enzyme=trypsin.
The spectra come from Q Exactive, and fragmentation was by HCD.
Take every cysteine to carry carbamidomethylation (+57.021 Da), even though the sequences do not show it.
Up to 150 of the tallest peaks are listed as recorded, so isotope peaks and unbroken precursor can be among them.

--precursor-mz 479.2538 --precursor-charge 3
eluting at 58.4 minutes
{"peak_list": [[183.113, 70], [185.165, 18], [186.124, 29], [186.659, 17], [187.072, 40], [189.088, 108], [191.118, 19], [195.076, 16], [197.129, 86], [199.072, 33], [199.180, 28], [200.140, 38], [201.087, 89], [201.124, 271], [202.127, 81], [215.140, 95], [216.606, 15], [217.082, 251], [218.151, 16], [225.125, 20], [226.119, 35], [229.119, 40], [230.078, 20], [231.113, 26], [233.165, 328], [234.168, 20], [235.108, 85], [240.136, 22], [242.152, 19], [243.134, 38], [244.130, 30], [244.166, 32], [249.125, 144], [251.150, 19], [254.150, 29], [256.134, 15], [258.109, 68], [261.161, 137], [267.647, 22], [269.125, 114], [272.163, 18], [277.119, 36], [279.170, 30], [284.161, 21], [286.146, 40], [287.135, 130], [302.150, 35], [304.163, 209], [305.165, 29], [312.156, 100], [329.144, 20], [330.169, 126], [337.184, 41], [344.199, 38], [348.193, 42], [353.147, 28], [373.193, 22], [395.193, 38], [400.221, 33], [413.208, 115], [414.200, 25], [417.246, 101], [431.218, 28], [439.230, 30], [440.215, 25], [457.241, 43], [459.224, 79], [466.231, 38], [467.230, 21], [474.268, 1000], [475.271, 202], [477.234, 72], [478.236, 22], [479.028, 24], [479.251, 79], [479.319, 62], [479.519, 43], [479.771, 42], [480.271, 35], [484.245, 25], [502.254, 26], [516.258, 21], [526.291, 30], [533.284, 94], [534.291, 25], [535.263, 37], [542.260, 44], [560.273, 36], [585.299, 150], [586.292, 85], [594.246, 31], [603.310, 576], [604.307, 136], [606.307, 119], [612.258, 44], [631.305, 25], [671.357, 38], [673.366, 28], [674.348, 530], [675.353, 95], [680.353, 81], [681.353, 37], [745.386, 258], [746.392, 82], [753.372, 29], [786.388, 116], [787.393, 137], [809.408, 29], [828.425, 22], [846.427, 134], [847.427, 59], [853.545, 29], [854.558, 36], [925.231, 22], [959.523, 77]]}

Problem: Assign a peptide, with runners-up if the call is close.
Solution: FLSELTAAEGLER (prob. 99%)

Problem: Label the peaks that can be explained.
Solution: 183.113 is internal LS-H2O | 187.072 is internal EG | 189.088 is internal SE-CO | 197.129 is internal LT-H2O | 199.072 is internal SE-H2O | 201.087 is internal AE | 201.124 is internal LS | 202.127 is internal LS+i | 215.140 is internal LT | 217.082 is internal SE | 225.125 is internal EL-H2O | 226.119 is internal TAA-H2O | 233.165 is a2 | 234.168 is a2+i | 243.134 is internal EL | 244.130 is internal TAA | 258.109 is internal AEG | 261.161 is b2 | 286.146 is y2-H2O | 287.135 is y2-NH3 | 304.163 is y2 | 305.165 is y2+i | 312.156 is internal LSE-H2O | 329.144 is internal AAEG | 330.169 is internal LSE | 348.193 is b3 | 373.193 is y7²⁺ | 400.221 is y3-NH3 | 417.246 is y3 | 431.218 is internal SELT | 457.241 is y4-NH3 | 459.224 is b4-H2O | 474.268 is y4 | 475.271 is y4+i | 477.234 is b4 | 478.236 is b4+i | 479.251 is p³⁺ | 585.299 is y5-H2O | 586.292 is y5-NH3 | 603.310 is y5 | 673.366 is b6-H2O | 674.348 is y6 | 675.353 is y6+i | 745.386 is y7 | 746.392 is y7+i | 828.425 is y8-H2O | 846.427 is y8 | 847.427 is y8+i | 959.523 is y9

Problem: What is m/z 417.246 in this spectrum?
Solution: The ion at m/z 417.246 is y3, corresponding to the last 3 residues (LER), charge 1+.

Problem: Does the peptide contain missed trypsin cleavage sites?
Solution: The peptide contains none.

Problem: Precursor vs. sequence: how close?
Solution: Referenced to the computed m/z of 479.2524, the error is +2.9 ppm.

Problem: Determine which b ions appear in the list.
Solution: b2, b3 and b4.